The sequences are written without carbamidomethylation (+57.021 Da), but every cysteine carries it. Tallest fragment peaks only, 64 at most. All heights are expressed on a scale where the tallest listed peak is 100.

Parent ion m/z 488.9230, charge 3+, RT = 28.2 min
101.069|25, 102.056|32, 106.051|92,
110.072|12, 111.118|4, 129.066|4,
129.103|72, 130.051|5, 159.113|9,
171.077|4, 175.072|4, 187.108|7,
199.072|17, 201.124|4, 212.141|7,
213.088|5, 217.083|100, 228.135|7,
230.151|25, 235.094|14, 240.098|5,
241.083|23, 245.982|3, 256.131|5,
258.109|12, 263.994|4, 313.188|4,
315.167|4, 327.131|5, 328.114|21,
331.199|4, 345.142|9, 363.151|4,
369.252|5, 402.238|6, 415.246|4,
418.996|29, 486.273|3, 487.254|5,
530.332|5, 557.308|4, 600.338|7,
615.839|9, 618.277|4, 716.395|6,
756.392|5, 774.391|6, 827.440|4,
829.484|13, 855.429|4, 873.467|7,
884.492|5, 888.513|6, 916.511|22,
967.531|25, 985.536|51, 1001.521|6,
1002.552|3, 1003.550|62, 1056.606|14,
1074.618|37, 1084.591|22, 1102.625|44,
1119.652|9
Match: TKTAKDALSSVQES (99%)
Molecular formula: C60H105N17O25
Theoretical neutral mass: 1463.7468 Da
Residues whose order the peaks leave open: T1-K2, D6-A7
Interpreted peaks: immonium E = 102.06, y1 = 106.05, internal SV-CO = 159.11, internal SS = 175.07, internal SV = 187.11, internal LS = 201.12, b2-H2O = 212.14, y2-H2O = 217.08, internal VQ = 228.14, b2 = 230.15, y2 = 235.09, internal QE-H2O = 240.10, internal QE = 258.11, b3-H2O = 313.19, internal AKD = 315.17, b3 = 331.20, y3-H2O = 345.14, y3 = 363.15, b4 = 402.24, b8++ = 415.25, b5 = 530.33, b12++ = 615.84, y6-H2O = 618.28, b7 = 716.40, b8 = 829.48, a9 = 888.51, b9 = 916.51, b10-H2O = 985.54, b10 = 1003.55, a11 = 1074.62, b11-H2O = 1084.59, b11 = 1102.63

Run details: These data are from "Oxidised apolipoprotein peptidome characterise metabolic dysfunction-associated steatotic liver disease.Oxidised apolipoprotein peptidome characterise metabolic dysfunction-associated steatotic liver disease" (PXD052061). Origin (species): Homo sapiens. Conditions of this sample: material: serum. The spectra come from peptides that were not subjected to protease digestion. What were the spectra measured on? Q Exactive.